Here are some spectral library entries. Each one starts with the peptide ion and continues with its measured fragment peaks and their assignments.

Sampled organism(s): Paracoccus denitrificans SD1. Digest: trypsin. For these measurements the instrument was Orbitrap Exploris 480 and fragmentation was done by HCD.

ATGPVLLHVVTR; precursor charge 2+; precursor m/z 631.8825
100.076:64;
101.071:70;
102.056:62;
110.072:311 imm. H;
120.081:212;
127.087:117;
129.102:244;
130.065:62;
136.076:224;
145.097:169 a2;
147.113:123;
155.082:239 b2-H2O;
169.134:168 int. PV-CO;
173.092:146 b2;
175.119:244 y1;
185.165:134 int. VL-CO;
197.128:125 int. PV;
199.180:68;
201.123:57 int. VT;
212.103:146 b3-H2O;
213.160:89 int. VL;
216.098:69;
217.098:67;
226.155:91;
234.124:303;
243.135:69;
254.150:224 int. GPV;
262.119:175;
276.167:130 y2;
306.184:96;
310.213:74 int. PVL;
327.204:59;
333.155:161;
339.238:67;
367.234:107 int. GPVL;
375.235:199 y3;
398.241:96 a5;
408.224:85 b5-H2O;
419.271:131 y7++;
426.235:60 b5;
446.264:73;
474.303:260 y4;
480.314:59;
517.330:536 y9++;
521.304:69 b6-H2O;
539.317:91 b6;
545.840:1000 y10++;
592.351:80;
592.851:81;
596.364:273 y11++;
611.362:845 y5;
614.363:73;
622.879:94 p-H2O++;
674.383:72;
724.447:806 y6;
817.369:106;
837.532:622 y7;
930.452:76;
936.596:151 y8;
963.432:59;
1001.487:90;
1033.656:151 y9;
1090.672:260 y10;
1126.487:61
Confidence: 0.99